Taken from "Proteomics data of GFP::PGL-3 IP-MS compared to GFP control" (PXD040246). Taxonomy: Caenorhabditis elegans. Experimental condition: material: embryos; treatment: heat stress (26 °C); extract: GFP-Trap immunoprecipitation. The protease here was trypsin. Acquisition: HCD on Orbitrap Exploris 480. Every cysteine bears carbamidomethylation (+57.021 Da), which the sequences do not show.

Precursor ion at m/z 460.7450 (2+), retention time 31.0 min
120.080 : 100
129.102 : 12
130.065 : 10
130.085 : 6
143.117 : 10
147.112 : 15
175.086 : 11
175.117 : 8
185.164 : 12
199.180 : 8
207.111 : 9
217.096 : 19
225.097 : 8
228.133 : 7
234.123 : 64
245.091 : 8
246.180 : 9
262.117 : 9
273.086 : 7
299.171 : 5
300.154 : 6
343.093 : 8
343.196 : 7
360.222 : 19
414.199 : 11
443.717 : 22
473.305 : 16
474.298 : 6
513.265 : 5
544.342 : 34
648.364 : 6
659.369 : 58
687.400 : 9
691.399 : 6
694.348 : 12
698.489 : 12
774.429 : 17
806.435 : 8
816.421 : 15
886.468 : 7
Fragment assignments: y1+ +K at 147.112; y2+ +V at 246.180; y3+ +N at 360.222; y4+ +L at 473.305; y5+ +A at 544.342; y6+ +D at 659.369; y7+ +F at 806.435; b2+ +NF at 262.117; y1-H2O+ at 129.102; y1-NH3+ at 130.085; y3-NH3+ at 343.196; b2-NH3+ at 245.091; a2+ at 234.123; internal LN at 228.133; internal ALN at 299.171; internal DAL at 300.154; internal DALN at 414.199; imm(F) at 120.080
Suggested sequence: NFDALNVK [high, 99%]
Formula: C41H65N11O13; Calculated mass: 919.4763 Da; Explained intensity: 64%; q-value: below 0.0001; Observed mass: 919.475 Da; Stretches of unproven order: none